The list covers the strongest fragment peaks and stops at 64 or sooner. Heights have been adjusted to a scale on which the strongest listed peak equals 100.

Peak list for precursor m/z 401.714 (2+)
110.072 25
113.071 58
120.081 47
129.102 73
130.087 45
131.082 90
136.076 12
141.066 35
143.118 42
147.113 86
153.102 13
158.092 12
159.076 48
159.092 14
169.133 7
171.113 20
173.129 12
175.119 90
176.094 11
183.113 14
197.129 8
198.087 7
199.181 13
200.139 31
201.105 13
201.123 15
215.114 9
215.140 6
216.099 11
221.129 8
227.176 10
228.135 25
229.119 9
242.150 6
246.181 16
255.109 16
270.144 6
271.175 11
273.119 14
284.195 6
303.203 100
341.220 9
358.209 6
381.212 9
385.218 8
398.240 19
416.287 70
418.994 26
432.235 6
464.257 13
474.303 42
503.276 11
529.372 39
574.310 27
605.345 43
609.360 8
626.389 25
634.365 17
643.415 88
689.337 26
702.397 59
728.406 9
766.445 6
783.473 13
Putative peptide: LDAAWAR
ID confidence: 0.90
Modified residues: none | Chemical formula: C36H55N11O10 | Calculated mass: 801.4133 Da | Share of listed intensity explained: 13% | Backbone bonds with an ion: 5 of 6 | Precursor neutral mass: 801.413 Da | Residues the ladder does not order: W5-A6
Peaks accounted for: y1+ at 175.119, y3+ at 432.235, y4+ at 503.276, y5+ at 574.310, y6+ at 689.337, b2+ at 229.119, y1-NH3+ at 158.092, a2+ at 201.123, imm. W at 159.092

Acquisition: Proteolysis was carried out with trypsin. The instrument was Orbitrap Fusion. Charge deconvolution was applied to those fragments whose charge was readable.